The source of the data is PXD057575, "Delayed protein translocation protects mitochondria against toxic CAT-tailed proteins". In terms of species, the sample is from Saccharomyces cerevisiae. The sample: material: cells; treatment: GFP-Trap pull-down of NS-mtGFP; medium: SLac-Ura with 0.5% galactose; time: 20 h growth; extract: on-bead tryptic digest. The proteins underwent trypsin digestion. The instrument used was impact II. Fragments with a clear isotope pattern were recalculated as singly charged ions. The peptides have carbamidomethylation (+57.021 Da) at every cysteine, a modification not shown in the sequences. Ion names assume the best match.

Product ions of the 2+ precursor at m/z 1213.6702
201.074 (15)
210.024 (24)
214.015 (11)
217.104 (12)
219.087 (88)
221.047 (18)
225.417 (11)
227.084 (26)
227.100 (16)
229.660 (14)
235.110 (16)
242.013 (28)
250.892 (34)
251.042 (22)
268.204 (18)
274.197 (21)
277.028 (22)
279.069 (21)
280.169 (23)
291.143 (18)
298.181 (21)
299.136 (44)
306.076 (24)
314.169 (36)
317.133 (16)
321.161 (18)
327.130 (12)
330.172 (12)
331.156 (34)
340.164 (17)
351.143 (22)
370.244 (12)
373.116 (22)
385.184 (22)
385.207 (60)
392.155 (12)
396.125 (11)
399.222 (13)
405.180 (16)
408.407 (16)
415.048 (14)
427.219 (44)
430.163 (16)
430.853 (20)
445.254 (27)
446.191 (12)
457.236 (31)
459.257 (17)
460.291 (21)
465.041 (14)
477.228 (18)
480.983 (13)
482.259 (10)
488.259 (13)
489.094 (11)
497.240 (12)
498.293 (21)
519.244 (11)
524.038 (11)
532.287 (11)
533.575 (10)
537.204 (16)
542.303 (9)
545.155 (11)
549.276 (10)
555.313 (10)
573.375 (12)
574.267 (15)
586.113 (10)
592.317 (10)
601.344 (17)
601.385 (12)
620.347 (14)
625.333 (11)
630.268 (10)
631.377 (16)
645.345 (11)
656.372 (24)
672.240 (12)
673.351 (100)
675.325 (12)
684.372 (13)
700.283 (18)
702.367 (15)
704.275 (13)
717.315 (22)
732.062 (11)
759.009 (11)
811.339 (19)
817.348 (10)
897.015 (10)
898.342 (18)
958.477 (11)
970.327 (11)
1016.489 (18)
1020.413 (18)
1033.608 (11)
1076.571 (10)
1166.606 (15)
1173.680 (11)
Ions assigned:
b2 235.11
b5 532.29
Likeliest peptide: SFPSLEPLTFVPVPTSTVAAPLR
Est. probability: 60%
Neutral mass: 2425.326 Da